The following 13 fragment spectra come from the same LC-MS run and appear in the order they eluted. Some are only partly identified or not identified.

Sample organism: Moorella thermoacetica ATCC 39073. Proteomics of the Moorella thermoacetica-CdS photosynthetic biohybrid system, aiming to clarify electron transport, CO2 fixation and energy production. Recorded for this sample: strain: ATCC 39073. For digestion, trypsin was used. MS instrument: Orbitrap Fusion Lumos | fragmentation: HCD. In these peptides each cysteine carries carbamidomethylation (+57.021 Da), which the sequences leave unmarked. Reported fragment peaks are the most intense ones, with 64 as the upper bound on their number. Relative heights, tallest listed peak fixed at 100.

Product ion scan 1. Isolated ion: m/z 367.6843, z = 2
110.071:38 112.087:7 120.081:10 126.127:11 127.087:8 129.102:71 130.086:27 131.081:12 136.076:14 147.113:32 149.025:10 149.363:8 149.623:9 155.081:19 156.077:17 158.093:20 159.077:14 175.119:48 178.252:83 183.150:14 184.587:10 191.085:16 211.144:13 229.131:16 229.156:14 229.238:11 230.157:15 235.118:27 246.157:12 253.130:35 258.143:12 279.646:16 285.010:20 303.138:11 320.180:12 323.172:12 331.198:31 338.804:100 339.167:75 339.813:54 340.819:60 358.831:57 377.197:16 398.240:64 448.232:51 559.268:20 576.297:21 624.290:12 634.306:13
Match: ASQAMAR
Assignment confidence: 90%
Labelled peaks: immonium R-17 at 112.087 | a2 at 131.081 | y1-17 at 158.093 | b2 at 159.077 | y1 at 175.119 | y2-17 at 229.131 | y2 at 246.157 | y3 at 377.197 | y4 at 448.232 | y5-17 at 559.268 | y5 at 576.297

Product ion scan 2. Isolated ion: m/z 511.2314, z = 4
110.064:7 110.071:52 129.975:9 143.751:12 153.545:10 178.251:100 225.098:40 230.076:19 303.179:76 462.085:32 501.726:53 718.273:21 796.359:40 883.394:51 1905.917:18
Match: unassigned

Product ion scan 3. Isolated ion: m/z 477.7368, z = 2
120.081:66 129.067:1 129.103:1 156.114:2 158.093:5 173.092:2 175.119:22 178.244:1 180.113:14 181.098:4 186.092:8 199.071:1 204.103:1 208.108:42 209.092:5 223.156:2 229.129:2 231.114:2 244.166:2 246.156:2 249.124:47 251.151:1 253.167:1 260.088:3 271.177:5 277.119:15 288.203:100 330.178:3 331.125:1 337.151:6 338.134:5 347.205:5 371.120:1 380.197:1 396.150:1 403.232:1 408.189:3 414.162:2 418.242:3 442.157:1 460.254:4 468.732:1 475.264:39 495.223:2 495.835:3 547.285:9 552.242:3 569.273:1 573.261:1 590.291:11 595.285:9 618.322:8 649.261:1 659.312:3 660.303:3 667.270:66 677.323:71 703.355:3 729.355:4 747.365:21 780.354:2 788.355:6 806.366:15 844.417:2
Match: MVYTGDLR
Assignment confidence: 30%
Lower-ranked matches: another sequence or form [70%]
Labelled peaks: y1-17 at 158.093 | y1 at 175.119 | b2 at 231.114 | y2-17 at 271.177 | y2 at 288.203 | y3 at 403.232 | y4 at 460.254 | parent-18(2+) at 468.732 | b4 at 495.223 | b5 at 552.242 | b6-18 at 649.261 | b6 at 667.270 | b7 at 780.354

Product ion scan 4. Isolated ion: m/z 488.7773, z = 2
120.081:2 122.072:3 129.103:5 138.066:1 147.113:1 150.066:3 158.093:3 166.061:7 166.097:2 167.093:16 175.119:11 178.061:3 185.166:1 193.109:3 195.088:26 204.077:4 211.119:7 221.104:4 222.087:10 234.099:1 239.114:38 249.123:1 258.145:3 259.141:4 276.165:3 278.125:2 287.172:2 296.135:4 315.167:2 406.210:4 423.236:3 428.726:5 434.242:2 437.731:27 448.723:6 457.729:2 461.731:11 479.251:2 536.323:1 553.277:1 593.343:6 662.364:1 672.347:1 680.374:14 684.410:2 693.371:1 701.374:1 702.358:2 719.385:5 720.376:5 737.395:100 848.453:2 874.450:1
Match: KFASPGELK
Assignment confidence: 65%
Lower-ranked matches: another sequence or form [35%]
Labelled peaks: immonium F at 120.081 | y1-18 at 129.103 | y1 at 147.113 | b2-17 at 259.141 | b4 at 434.242 | y7 at 701.374 | y8 at 848.453
Probably mixed in: THGSGLFTR (2+), giving y1 at 175.119 | b2 at 239.114 | y2 at 276.165 | b3 at 296.135 | y3 at 423.236 | y4 at 536.323 | b6 at 553.277 | y5 at 593.343 | y6 at 680.374 | y7 at 737.395 | y8 at 874.450

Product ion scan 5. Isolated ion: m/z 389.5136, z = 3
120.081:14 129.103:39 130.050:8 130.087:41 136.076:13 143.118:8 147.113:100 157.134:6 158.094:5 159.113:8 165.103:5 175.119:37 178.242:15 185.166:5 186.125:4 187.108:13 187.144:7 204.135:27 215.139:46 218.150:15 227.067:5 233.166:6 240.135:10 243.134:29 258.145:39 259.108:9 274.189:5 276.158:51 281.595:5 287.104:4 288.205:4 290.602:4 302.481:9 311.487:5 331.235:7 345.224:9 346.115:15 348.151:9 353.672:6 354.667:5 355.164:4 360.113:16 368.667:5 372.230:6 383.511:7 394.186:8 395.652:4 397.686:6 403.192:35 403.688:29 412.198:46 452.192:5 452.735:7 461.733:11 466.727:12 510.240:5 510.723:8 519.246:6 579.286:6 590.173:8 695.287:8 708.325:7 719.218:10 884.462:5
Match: unassigned

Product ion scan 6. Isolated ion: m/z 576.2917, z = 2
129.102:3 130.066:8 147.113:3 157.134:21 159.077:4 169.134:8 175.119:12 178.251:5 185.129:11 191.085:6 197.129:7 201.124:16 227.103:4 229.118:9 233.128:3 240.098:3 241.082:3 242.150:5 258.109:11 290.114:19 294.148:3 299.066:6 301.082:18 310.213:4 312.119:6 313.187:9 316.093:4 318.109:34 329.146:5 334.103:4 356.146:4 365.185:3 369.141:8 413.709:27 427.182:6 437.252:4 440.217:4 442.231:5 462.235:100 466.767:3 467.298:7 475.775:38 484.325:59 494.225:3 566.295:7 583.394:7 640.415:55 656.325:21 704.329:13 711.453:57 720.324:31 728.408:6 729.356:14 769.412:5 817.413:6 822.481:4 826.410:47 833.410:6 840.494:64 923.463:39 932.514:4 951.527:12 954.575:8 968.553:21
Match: VEPPYEYVR
Assignment confidence: 95%
Labelled peaks: y1 at 175.119 | a2 at 201.124 | b2 at 229.118 | y5(2+) at 365.185 | y6(2+) at 413.709 | y3 at 437.252 | y7(2+) at 462.235 | y4 at 566.295 | y5 at 729.356 | y6 at 826.410 | y7 at 923.463
Probably mixed in: ALQEAGVPVLR (2+), giving b2 at 185.129 | b3 at 313.187 | b4 at 442.231 | y4 at 484.325 | y5 at 583.394 | y6 at 640.415 | y7 at 711.453 | y8 at 840.494 | y9 at 968.553

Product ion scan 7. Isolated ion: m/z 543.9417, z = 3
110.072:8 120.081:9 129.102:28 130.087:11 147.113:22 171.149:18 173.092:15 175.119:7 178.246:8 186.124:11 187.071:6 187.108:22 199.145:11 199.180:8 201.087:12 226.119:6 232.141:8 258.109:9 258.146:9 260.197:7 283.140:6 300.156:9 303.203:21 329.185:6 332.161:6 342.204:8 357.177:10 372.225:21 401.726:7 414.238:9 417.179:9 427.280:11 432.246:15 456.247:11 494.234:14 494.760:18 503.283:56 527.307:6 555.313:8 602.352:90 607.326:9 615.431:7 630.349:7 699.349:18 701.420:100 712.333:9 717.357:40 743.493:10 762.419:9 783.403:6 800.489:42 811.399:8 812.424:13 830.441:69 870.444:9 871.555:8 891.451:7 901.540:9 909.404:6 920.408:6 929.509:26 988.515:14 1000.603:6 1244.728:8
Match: no reliable match
Some peaks fit a peptide that may have been co-isolated: AEGKPFSIVVVAEGVK (3+), giving y1 at 147.113 | b2 at 201.087 | b3 at 258.109 | y3 at 303.203 | y4 at 432.246 | y5 at 503.283 | y6 at 602.352 | y7 at 701.420 | b7 at 717.357 | y8 at 800.489 | b8 at 830.441 | b9 at 929.509 | y10 at 1000.603 | y12 at 1244.728

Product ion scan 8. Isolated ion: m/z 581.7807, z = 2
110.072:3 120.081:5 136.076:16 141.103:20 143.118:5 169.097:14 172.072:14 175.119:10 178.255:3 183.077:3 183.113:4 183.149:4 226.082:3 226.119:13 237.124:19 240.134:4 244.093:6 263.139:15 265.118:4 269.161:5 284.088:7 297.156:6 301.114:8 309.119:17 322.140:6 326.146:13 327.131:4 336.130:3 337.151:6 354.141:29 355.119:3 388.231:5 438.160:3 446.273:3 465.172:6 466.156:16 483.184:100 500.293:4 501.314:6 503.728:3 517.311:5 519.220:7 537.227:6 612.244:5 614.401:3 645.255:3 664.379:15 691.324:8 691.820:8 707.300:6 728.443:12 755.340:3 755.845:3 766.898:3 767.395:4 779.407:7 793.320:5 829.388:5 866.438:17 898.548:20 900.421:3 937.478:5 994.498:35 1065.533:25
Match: no peptide assigned
Some peaks fit a peptide that may have been co-isolated: TYGINLIGGVR (2+), giving y1 at 175.119 | b2 at 265.118 | b3 at 322.140 | y4 at 388.231 | y5 at 501.314 | y6 at 614.401 | y7 at 728.443 | y9 at 898.548

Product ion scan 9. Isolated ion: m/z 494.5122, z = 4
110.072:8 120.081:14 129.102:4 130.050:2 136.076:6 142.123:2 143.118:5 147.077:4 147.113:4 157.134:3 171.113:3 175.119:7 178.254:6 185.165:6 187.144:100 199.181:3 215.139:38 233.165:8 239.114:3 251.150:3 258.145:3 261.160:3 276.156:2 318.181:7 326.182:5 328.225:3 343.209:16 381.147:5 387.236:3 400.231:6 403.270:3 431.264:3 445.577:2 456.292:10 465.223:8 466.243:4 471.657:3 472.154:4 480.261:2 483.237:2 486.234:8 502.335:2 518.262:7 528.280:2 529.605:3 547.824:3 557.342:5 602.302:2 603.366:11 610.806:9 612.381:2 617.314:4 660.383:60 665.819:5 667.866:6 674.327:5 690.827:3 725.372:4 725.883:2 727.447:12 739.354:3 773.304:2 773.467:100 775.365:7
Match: no peptide assigned
Some peaks fit a peptide that may have been co-isolated: TILGFIPAR (2+), giving y1 at 175.119 | b2 at 215.139 | b3 at 328.225 | y3 at 343.209 | y4 at 456.292 | y6 at 660.383 | y7 at 773.467

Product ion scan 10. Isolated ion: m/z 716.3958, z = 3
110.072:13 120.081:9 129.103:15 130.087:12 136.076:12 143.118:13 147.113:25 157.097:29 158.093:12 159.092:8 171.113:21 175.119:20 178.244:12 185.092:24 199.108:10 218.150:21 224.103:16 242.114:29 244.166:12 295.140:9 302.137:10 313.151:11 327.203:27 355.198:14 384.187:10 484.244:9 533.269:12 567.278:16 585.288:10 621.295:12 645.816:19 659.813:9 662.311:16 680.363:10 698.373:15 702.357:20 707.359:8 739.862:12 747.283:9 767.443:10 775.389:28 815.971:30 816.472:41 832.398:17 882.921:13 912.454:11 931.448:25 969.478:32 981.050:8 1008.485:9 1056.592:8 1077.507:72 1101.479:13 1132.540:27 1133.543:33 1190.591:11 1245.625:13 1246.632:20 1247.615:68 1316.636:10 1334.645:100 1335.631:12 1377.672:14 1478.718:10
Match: no peptide assigned
Some peaks fit a peptide that may have been co-isolated: LGIPTNATMLYGHLETAADR (3+), giving b2 at 171.113 | y1 at 175.119 | y5 at 533.269 | y6 at 662.311 | y8 at 912.454 | y9 at 969.478 | y10 at 1132.540 | y11 at 1245.625

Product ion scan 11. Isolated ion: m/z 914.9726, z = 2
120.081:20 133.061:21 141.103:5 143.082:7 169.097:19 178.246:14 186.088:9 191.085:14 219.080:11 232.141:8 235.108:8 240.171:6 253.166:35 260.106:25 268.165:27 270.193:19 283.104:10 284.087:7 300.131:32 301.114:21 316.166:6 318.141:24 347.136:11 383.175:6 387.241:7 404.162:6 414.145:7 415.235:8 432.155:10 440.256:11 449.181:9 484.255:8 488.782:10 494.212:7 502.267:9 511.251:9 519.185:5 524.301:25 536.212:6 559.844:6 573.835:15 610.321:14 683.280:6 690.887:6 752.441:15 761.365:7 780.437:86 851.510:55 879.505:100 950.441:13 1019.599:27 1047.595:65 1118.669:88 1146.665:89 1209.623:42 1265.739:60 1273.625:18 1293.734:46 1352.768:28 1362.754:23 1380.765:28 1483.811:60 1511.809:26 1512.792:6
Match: not identified

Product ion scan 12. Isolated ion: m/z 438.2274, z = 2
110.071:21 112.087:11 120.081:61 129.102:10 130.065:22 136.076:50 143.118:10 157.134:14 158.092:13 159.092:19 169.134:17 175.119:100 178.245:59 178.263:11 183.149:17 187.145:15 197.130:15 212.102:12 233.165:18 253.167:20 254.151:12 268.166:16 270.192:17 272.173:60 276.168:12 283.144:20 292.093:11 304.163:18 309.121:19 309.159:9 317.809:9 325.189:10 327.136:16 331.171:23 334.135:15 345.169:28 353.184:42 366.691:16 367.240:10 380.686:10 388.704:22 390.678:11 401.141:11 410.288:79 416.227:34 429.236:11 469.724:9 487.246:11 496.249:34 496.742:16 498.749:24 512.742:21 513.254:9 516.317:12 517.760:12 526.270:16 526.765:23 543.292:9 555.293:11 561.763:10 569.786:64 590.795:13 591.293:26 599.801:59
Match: no confident match

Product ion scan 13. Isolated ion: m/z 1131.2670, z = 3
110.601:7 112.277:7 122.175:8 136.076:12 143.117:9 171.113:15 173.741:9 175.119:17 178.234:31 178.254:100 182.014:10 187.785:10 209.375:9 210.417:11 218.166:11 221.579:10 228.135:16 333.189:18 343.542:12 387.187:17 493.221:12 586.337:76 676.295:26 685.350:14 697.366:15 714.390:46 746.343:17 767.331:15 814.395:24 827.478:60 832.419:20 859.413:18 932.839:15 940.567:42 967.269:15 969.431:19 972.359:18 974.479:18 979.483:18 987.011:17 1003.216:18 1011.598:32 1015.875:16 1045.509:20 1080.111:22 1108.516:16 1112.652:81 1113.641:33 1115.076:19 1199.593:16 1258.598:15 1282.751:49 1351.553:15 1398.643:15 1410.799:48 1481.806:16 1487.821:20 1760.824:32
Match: no peptide assigned